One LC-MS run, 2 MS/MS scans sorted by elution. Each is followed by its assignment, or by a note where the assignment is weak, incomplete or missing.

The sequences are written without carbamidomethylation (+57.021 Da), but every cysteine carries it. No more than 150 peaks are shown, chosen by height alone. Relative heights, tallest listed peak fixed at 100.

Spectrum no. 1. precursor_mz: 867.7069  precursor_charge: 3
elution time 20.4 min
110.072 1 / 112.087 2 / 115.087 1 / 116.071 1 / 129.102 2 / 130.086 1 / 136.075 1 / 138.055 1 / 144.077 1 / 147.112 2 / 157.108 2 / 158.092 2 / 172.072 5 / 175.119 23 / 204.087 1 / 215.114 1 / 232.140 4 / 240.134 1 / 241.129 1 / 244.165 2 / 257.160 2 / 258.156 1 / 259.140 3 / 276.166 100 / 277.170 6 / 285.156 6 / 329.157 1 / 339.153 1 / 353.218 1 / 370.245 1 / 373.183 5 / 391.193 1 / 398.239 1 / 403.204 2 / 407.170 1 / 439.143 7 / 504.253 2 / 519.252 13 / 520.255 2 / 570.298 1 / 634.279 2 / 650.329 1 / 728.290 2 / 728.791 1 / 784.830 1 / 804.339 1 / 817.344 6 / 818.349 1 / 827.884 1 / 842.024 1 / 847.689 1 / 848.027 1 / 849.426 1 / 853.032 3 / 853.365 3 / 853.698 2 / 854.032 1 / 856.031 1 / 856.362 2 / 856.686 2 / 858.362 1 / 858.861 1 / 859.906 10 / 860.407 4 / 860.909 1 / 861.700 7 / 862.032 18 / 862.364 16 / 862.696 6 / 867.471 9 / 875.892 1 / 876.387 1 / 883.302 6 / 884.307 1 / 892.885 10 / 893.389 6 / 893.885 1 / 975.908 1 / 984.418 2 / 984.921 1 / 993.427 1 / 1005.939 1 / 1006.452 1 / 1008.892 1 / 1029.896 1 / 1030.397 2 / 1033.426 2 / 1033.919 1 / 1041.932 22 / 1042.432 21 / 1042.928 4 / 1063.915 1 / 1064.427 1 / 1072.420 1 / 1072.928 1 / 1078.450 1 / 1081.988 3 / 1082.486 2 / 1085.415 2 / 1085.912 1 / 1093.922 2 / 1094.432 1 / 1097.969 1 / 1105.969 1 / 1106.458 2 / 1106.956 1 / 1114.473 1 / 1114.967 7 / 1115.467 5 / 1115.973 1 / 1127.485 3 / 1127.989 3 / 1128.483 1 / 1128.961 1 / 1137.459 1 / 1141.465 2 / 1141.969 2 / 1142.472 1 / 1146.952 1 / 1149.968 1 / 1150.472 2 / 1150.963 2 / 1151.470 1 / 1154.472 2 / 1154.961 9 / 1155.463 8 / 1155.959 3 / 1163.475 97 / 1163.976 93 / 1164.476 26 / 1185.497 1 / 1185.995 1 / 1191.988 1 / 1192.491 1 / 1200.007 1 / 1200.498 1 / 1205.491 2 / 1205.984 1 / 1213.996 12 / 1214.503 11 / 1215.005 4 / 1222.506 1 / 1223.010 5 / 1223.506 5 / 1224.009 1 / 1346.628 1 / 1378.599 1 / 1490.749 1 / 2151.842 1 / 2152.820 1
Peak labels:
mz,ion
175.12,y1
232.14,y2
856.36,y15²⁺
1346.63,b12
859.91,b16²⁺
1127.49,b20²⁺
157.11,y1-H2O
158.09,y1-NH3
215.11,y2-NH3
329.16,y3-H2O
861.70,parent-NH3³⁺
112.09,R-NH3 immonium
860.41,b16²⁺ isotope
860.91,b16²⁺ 2nd isotope
862.03,parent-NH3³⁺ isotope
862.36,parent-NH3³⁺ 2nd isotope
862.70,parent-NH3³⁺ 3rd isotope
1127.99,b20²⁺ isotope
1128.48,b20²⁺ 2nd isotope
Leading candidate: CLEGACVVNKQSGDVTCNCTDGR at M+1
Assignment confidence: 55%
Also possible: none
Measured neutral mass: 2600.099 Da (M+1 peak)

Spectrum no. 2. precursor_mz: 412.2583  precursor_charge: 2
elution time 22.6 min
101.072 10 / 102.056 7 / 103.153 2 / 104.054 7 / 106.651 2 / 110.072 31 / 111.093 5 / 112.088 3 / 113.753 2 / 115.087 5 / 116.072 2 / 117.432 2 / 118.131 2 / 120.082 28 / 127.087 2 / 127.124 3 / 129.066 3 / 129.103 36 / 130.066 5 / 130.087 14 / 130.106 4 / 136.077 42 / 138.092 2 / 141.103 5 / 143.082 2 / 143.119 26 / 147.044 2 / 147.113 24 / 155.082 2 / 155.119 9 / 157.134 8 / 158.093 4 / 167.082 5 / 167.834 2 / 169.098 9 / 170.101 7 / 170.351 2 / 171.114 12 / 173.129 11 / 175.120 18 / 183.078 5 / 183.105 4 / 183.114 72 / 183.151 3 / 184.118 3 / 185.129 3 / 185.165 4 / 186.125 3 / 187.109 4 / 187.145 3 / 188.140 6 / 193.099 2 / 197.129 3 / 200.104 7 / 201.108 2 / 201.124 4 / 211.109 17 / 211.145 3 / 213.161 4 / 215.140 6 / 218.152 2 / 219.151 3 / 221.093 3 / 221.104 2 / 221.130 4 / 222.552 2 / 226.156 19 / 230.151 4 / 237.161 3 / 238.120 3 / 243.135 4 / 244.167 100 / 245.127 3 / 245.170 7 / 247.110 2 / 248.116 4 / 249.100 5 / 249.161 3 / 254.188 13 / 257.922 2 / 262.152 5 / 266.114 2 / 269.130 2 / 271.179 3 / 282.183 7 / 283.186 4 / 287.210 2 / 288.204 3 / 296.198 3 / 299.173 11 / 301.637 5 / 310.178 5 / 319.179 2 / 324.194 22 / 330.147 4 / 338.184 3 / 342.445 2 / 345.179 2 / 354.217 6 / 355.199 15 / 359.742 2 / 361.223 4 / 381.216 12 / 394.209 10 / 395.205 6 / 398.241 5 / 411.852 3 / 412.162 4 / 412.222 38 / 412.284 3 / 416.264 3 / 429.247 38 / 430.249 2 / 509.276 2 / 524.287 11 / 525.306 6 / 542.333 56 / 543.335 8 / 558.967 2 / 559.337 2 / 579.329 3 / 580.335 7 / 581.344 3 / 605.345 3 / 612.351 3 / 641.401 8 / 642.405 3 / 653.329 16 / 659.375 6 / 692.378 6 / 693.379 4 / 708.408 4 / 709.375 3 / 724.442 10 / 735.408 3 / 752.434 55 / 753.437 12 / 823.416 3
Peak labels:
mz,ion
147.11,y1
244.17,y2
429.25,y4
542.33,y5
641.40,y6
724.44,y7
183.11,b2
282.18,b3
129.10,y1-H2O
130.09,y1-NH3
226.16,y2-H2O
354.22,y3-H2O
355.20,y3-NH3
525.31,y5-NH3
155.12,a2
254.19,a3
296.20,T(-18.01)VL internal
299.17,LGQ internal
398.24,VLGQ internal
101.07,Q immonium
130.11,y1-H2O isotope
184.12,b2 isotope
245.17,y2 isotope
430.25,y4 isotope
543.34,y5 isotope
642.41,y6 isotope
Leading candidate: VT(-18.01)VLGQPK
Assignment confidence: 90%
Also possible: none
Modified residues: dehydration on T2 | Chemical formula: C38H66N10O10 | Explained intensity: 41% | Measured neutral mass: 822.502 Da

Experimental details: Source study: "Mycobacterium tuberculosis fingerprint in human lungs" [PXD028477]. Species listed for the study: Homo sapiens and Mycobacterium tuberculosis H37Rv. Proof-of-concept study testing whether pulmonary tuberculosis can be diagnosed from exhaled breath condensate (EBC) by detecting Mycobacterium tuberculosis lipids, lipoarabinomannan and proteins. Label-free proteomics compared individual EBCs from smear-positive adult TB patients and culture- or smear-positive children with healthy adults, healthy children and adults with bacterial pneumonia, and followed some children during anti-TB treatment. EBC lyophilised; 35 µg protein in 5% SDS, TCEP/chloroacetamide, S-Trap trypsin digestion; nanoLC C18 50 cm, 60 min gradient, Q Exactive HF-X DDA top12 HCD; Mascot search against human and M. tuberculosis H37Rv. Sample details: material: exhaled breath condensate; extract: total protein, trypsin digest. Cleavage enzyme: trypsin. Data acquired on Q Exactive HF-X.